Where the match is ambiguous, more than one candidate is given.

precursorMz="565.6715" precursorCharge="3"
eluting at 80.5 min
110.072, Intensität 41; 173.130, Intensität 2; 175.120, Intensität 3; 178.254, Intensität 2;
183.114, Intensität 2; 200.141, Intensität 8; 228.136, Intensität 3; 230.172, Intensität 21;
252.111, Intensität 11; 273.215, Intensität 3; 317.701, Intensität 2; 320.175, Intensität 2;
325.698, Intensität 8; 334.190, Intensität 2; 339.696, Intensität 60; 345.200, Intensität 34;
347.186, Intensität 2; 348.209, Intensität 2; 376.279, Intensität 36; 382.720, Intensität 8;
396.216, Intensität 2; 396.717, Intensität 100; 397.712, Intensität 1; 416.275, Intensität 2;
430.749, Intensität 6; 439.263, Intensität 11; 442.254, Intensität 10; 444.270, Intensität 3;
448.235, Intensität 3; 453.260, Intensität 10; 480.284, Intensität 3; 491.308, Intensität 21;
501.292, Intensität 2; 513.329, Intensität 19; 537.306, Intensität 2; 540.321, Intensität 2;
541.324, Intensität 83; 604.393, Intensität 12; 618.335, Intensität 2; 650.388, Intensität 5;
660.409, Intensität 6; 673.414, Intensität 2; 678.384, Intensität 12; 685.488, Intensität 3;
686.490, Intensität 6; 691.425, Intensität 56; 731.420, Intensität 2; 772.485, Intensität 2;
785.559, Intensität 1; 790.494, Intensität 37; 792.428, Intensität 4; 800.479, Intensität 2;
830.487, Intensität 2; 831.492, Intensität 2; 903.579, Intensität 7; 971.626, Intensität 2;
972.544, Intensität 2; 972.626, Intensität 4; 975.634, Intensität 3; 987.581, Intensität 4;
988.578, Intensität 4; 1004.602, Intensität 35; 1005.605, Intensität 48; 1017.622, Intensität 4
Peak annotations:
ion	m/z
y1	376.279
y2	491.308
y3	604.393
y4	691.425
y5	790.494
y6	903.579
y7	1017.622
b1	345.200
b2	442.254
b3	541.324
b4	678.384
b4²⁺	339.696
b5	792.428
b5²⁺	396.717
b6²⁺	453.260
y4-H2O	673.414
y5-H2O	772.485
b8-H2O²⁺	537.306
a3	513.329
a4	650.388
internal NI-CO	200.141
internal NI	228.136
internal HN	252.111
internal PVH	334.190
internal PVHN	448.235
immonium H	110.072
intact tag	230.172
Top hit: (tmt)-DPVHNIVSIDK(tmt) (prob. 99%)
Chemical formula: C70[13C]8H129N17[15N]2O22
Calculated monoisotopic mass: 1693.9769 Da
Mass error: +9.3 ppm
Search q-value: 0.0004
Source protein: Metal dependent phosphohydrolase (Dhaf_4439, B8FVP2)
Residues: 6-16
Precursor neutral mass: 1693.993 Da
Order not fixed by the main ion series: none

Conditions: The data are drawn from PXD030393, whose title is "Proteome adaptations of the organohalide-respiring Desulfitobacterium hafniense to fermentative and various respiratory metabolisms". The sample was obtained from Desulfitobacterium hafniense DCB-2. Experimental condition: strain: DCB-2; material: cells; extract: OFF-Gel peptide fraction; fraction: 04. Digestion was done with trypsin. The mass spectrometer used was Orbitrap Fusion Lumos, with HCD as the fragmentation method.